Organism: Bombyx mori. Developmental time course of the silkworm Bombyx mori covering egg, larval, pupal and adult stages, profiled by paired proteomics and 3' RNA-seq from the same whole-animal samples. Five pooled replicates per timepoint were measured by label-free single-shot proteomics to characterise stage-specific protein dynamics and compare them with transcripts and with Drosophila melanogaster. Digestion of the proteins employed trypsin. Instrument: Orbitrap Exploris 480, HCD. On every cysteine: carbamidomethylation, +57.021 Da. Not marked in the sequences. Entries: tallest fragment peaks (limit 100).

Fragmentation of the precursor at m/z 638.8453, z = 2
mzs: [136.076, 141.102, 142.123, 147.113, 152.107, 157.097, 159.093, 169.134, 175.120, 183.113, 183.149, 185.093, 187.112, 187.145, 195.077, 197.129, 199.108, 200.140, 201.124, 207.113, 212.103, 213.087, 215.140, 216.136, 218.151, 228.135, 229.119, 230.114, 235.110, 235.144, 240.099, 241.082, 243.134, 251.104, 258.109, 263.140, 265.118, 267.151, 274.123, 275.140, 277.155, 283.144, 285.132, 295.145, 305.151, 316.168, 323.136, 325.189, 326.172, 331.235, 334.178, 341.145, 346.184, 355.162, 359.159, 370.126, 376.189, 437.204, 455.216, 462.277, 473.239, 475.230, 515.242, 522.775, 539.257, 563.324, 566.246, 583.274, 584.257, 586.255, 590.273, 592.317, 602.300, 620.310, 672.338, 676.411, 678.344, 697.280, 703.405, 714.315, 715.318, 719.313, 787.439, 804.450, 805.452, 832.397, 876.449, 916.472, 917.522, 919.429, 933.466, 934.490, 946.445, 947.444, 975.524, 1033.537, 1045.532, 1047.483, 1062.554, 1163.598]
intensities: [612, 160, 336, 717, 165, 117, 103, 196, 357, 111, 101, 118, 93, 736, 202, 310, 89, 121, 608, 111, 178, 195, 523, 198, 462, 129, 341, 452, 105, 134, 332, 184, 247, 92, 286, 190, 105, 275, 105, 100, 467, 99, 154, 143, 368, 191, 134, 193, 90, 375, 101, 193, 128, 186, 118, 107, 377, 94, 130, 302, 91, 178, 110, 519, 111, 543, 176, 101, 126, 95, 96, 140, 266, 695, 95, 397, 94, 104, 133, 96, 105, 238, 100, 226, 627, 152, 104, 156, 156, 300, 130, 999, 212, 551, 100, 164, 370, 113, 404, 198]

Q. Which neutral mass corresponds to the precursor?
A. 1275.676 Da [(m/z − 1.00728) × 2].

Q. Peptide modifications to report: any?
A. No, there is none to report.

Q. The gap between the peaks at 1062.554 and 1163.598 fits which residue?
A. The peaks are 101.044 apart, matching threonine (T) with residue mass 101.048.

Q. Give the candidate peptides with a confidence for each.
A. LTQEELTMLAK
Certainty: confident, 99%
Not ruled out: nothing close

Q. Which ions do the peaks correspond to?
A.
147.113  y1
187.145  a2
197.129  b2-H2O
200.140  y2-H2O
201.124  y2-NH3
215.140  b2
218.151  y2
316.168  int MLA
325.189  b3-H2O
326.172  b3-NH3
331.235  y3
341.145  int TQE-H2O
346.184  int LTM
359.159  int TQE
455.216  b4-NH3
462.277  y4
522.775  y9-H2O^2
563.324  y5
583.274  b5-H2O
584.257  b5-NH3
676.411  y6
787.439  y7-H2O
805.452  y7
934.490  y8
1045.532  y9-NH3
1062.554  y9
1163.598  y10

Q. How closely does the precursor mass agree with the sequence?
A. Theory gives m/z 638.8445; the error is then +1.3 ppm.